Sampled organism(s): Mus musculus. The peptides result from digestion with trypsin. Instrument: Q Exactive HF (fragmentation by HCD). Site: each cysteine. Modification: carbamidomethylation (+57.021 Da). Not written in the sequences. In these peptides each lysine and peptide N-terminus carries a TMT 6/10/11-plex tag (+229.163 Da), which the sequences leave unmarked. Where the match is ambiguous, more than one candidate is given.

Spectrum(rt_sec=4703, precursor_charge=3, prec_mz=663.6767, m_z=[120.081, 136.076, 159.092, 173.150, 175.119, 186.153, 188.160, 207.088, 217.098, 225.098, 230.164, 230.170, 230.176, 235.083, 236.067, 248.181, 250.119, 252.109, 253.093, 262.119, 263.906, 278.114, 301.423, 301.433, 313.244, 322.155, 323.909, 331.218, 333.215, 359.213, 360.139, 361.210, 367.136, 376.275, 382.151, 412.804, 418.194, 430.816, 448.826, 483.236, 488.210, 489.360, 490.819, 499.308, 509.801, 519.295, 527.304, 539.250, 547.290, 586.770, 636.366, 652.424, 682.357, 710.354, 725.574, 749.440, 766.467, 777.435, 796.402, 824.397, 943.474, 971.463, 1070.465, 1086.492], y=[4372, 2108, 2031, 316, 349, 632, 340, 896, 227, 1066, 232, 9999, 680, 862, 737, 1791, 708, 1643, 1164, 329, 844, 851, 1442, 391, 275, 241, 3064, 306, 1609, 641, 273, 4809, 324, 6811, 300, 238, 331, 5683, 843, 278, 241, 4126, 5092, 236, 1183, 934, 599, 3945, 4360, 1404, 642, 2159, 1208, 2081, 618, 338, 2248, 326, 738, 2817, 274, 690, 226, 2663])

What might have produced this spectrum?
MWYNFDHNYLK
Match probability: 99%

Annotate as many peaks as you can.
immonium F 120.081
immonium Y 136.076
immonium W 159.092
internal-DH-CO 225.098
cleaved tag 230.170
internal-YN-CO 250.119
internal-HN 252.109
internal-DH 253.093
internal-NF 262.119
internal-YN 278.114
a1+ 333.215
b1+ 361.210
internal-DHN 367.136
y1+ 376.275
y2+ 489.360
a2+ 519.295
b2+ 547.290
y3+ 652.424
a3+ 682.357
b3+ 710.354
y4-NH3+ 749.440
y4+ 766.467
a4+ 796.402
b4+ 824.397
a5+ 943.474
b5+ 971.463
b6+ 1086.492

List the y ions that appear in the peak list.
y1, y2, y3 and y4.

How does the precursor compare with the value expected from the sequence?
The expected m/z is 663.6746, making the error +3.1 ppm.